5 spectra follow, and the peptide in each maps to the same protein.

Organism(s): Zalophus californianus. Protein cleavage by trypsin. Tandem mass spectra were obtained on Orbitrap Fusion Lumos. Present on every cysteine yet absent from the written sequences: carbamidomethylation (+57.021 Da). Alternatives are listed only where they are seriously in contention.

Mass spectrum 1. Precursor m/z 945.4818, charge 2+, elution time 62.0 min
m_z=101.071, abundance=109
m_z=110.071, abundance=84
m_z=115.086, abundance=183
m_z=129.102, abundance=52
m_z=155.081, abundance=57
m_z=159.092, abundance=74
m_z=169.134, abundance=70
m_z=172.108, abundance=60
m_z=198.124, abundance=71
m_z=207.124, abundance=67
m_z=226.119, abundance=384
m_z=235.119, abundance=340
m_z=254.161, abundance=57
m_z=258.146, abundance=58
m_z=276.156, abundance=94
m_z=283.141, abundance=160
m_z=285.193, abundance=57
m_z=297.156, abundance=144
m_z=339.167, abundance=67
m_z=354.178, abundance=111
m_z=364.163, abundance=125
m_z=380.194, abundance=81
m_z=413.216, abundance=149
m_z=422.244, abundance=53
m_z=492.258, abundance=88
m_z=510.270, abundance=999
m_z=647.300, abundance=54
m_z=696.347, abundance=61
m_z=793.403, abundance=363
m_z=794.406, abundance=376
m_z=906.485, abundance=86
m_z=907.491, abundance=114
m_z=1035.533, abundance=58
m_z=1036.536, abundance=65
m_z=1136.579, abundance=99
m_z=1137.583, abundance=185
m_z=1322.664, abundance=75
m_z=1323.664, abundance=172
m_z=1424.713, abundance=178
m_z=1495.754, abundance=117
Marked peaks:
| m/z | ion |
|---|---|
| 276.156 | y2 |
| 413.216 | y3 |
| 510.270 | y4 |
| 696.347 | y5 |
| 793.403 | y6 |
| 906.485 | y7 |
| 1035.533 | y8 |
| 1136.579 | y9 |
| 1322.664 | y10 |
| 129.102 | y1-H2O |
| 258.146 | y2-H2O |
| 492.258 | y4-H2O |
| 283.141 | int(GPQ) |
| 297.156 | int(PQA) |
| 354.178 | int(GPQA) |
| 364.163 | int(PHE) |
| 647.300 | int(PWPHE) |
| 101.071 | Q immonium |
| 110.071 | H immonium |
| 159.092 | W immonium |
| 1036.536 | y8 M+1 |
Putative peptide: LGPQATWTELPWPHEK
Reliability: almost certain

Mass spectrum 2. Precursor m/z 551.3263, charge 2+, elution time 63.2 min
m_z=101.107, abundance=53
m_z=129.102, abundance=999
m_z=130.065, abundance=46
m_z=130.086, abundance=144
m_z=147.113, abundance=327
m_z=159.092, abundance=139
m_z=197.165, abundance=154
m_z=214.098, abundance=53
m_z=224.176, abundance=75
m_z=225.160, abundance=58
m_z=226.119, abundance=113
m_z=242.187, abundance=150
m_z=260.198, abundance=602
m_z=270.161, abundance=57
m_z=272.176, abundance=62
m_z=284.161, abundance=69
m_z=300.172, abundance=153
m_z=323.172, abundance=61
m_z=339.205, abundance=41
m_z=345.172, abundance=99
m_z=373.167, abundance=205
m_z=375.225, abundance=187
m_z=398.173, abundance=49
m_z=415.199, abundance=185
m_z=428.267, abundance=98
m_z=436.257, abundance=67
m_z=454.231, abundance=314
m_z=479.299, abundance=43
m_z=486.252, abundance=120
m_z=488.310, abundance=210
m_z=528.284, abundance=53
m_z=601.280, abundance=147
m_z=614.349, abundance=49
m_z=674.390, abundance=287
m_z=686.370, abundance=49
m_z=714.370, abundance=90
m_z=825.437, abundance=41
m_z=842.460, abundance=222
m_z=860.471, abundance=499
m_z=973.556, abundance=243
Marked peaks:
| m/z | ion |
|---|---|
| 147.113 | y1 |
| 260.198 | y2 |
| 375.225 | y3 |
| 488.310 | y4 |
| 674.390 | y5 |
| 860.471 | y6 |
| 973.556 | y7 |
| 242.187 | b2 |
| 428.267 | b3 |
| 614.349 | b4 |
| 842.460 | b6 |
| 129.102 | y1-H2O |
| 130.086 | y1-NH3 |
| 224.176 | b2-H2O |
| 225.160 | b2-NH3 |
| 825.437 | b6-NH3 |
| 101.107 | a1 |
| 272.176 | int(LW-CO) |
| 300.172 | int(LW) |
| 345.172 | int(WW-CO) |
| 373.167 | int(WW) |
| 415.199 | int(WLD) |
| 486.252 | int(LWW) |
| 528.284 | int(WLDL) |
| 601.280 | int(WWLD) |
| 159.092 | W immonium |
Putative peptide: KLWWLDLK
Reliability: almost certain

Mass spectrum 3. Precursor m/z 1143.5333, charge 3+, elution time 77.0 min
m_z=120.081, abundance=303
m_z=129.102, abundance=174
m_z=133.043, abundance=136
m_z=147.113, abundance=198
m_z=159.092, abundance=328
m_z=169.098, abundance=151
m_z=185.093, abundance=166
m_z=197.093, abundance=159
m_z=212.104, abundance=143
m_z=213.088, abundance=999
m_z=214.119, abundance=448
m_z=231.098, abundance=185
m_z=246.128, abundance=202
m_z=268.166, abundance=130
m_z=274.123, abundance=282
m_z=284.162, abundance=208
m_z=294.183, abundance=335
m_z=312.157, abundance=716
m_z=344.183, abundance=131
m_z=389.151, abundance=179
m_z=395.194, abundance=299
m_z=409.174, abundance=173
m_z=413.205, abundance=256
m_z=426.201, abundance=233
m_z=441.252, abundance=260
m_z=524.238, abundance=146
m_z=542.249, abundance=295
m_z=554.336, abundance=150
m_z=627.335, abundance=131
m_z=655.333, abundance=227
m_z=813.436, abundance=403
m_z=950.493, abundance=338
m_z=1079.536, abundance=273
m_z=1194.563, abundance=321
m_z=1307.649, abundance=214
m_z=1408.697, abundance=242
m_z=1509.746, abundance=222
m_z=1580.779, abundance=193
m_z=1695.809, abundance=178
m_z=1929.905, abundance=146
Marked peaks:
| m/z | ion |
|---|---|
| 147.113 | y1 |
| 294.183 | y2 |
| 441.252 | y3 |
| 554.336 | y4 |
| 813.436 | y7 |
| 950.493 | y8 |
| 1079.536 | y9 |
| 1194.563 | y10 |
| 1307.649 | y11 |
| 1408.697 | y12 |
| 1509.746 | y13 |
| 1580.779 | y14 |
| 1695.809 | y15 |
| 1929.905 | y17 |
| 214.119 | b2 |
| 426.201 | b4 |
| 129.102 | y1-H2O |
| 197.093 | b2-NH3 |
| 409.174 | b4-NH3 |
| 185.093 | int(PD-CO) |
| 212.104 | int(NP) |
| 213.088 | int(PD) |
| 231.098 | int(TE) |
| 246.128 | int(LC-CO) |
| 274.123 | int(LC) |
| 312.157 | int(PDV) |
| 344.183 | int(TEL) |
| 389.151 | int(CLD) |
| 413.205 | int(PDVT) |
| 542.249 | int(PDVTE) |
| 655.333 | int(PDVTEL) |
| 120.081 | F immonium |
| 133.043 | C(cam) immonium |
| 159.092 | W immonium |
Putative peptide: VNPDVTELCLDGWSFDATTLDEHGAMLFFK
Reliability: almost certain

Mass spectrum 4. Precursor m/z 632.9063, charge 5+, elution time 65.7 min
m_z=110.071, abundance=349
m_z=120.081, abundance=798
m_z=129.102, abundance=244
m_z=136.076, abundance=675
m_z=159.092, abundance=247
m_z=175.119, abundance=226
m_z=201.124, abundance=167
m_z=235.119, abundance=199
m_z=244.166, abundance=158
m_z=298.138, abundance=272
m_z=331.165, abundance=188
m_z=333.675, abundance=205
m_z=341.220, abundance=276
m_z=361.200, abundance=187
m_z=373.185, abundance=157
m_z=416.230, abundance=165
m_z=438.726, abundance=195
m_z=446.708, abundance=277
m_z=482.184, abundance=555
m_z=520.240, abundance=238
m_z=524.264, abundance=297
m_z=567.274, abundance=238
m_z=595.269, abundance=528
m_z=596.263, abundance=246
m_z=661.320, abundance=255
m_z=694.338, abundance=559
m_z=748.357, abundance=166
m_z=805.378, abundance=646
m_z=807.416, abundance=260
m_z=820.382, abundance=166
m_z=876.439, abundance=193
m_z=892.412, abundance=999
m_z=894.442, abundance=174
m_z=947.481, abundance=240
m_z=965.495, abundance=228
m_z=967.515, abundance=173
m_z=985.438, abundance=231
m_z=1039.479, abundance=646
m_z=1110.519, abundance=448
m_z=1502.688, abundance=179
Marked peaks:
| m/z | ion |
|---|---|
| 175.119 | y1 |
| 361.200 | y2 |
| 524.264 | y3 |
| 661.320 | y4 |
| 331.165 | y4(2+) |
| 748.357 | y5 |
| 805.378 | y6 |
| 892.412 | y7 |
| 446.708 | y7(2+) |
| 1039.479 | y8 |
| 520.240 | y8(2+) |
| 1110.519 | y9 |
| 1502.688 | y13 |
| 820.382 | y14(2+) |
| 985.438 | y17(2+) |
| 482.184 | b4 |
| 595.269 | b5 |
| 298.138 | b5(2+) |
| 694.338 | b6 |
| 807.416 | b7 |
| 965.495 | b9 |
| 876.439 | b8-H2O |
| 438.726 | b8-H2O(2+) |
| 947.481 | b9-H2O |
| 567.274 | a5 |
| 201.124 | int(LS) |
| 235.119 | int(PH) |
| 110.071 | H immonium |
| 120.081 | F immonium |
| 136.076 | Y immonium |
| 159.092 | W immonium |
Putative peptide: CSPHLVLSALLTDNHGATYAFSGSHYWR
Reliability: almost certain

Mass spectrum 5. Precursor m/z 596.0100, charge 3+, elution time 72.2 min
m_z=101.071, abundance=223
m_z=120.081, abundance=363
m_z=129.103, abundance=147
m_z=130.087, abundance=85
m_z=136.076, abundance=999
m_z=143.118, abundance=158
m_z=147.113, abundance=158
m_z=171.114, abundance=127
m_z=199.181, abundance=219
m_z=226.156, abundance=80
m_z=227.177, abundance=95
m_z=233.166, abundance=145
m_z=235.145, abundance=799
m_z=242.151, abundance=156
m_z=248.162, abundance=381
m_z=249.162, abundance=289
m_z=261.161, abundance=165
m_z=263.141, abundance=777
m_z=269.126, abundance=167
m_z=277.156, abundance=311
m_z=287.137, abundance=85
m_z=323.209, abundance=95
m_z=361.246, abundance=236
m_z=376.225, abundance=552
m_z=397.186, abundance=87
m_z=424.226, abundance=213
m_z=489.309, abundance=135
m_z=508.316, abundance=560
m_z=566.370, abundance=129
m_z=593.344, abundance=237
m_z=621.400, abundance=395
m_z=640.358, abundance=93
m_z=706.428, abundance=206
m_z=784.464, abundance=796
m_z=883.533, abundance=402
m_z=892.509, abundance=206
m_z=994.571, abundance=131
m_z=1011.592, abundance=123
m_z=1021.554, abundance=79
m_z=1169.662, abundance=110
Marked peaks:
| m/z | ion |
|---|---|
| 147.113 | y1 |
| 248.162 | y2 |
| 361.246 | y3 |
| 508.316 | y4 |
| 621.400 | y5 |
| 784.464 | y6 |
| 883.533 | y7 |
| 1011.592 | y8 |
| 1169.662 | y10 |
| 263.141 | b2 |
| 376.225 | b3 |
| 489.309 | b4 |
| 129.103 | y1-H2O |
| 130.087 | y1-NH3 |
| 994.571 | y8-NH3 |
| 640.358 | y11-H2O(2+) |
| 235.145 | a2 |
| 199.181 | int(LI-CO) |
| 227.177 | int(LI) |
| 233.166 | int(IF-CO) |
| 242.151 | int(IQ) |
| 249.162 | int(YL-CO) |
| 261.161 | int(IF) |
| 269.126 | int(QGT-H2O) |
| 277.156 | int(YL) |
| 287.137 | int(QGT) |
| 424.226 | int(YIF) |
| 101.071 | Q immonium |
| 120.081 | F immonium |
| 136.076 | Y immonium |
Putative peptide: VYLIQGTQVYIFLTK
Reliability: almost certain

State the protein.
Hemopexin (HPX, A0A6J2C3G1).

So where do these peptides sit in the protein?
VNPDVTELCLDGWSFDATTLDEHGAMLFFK (44-73), CSPHLVLSALLTDNHGATYAFSGSHYWR (258-285), VYLIQGTQVYIFLTK (319-333), KLWWLDLK (380-387), LGPQATWTELPWPHEK (388-403).

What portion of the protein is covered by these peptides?
The peptides include 97 of the 463 residues of the protein (21%).